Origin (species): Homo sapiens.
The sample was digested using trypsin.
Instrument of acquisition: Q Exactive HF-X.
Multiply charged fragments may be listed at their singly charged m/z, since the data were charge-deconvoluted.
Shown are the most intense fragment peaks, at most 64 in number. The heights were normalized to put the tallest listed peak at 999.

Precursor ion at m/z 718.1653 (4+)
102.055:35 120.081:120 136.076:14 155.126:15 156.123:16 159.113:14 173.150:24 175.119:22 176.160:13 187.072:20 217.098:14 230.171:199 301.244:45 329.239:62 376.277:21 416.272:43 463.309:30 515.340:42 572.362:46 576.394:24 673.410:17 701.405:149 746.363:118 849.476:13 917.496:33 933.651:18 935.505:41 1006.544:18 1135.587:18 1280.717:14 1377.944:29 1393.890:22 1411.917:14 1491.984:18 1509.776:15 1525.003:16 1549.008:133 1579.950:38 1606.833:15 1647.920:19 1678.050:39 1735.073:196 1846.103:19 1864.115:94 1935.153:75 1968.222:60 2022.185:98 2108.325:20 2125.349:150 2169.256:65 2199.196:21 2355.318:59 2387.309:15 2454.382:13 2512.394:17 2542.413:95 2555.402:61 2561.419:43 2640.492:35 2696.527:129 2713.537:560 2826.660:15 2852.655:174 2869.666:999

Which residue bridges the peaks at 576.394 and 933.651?
The two peaks differ by 357.257; this matches lysine (K) with a TMT 6/10/11-plex tag, residue mass 357.258.

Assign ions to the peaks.
376.277 is y1 | 463.309 is y2 | 576.394 is y3 | 933.651 is y4 | 1377.944 is y6 | 1491.984 is y7 | 1549.008 is y8 | 1678.050 is y9 | 1735.073 is y10 | 1864.115 is y11 | 1935.153 is y12 | 2022.185 is y13 | 2169.256 is y14 | 2355.318 is y16 | 2454.382 is y17 | 329.239 is b1 | 416.272 is b2 | 515.340 is b3 | 572.362 is b4 | 701.405 is b5 | 935.505 is b7 | 1006.544 is b8 | 1135.587 is b9 | 1846.103 is y11-H2O | 917.496 is b7-H2O | 301.244 is a1 | 673.410 is a5 | 2869.666 is precursor | 102.055 is imm(E) | 120.081 is imm(F) | 230.171 is cleaved tag

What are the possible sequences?
1. (tmt)-VSVGEFSAEGEGNSK(tmt)K(tmt)LSK(tmt)	99%

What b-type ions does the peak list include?
b1, b2, b3, b4, b5, b7, b8 and b9.

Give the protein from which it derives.
Double-stranded RNA-binding protein Staufen homolog 2 (STAU2, Q9NUL3), residues 243 to 261.

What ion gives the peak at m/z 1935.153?
It is y12 at m/z 1935.153: the last 12 residues (AEGEGNSKKLSK), charge 1+.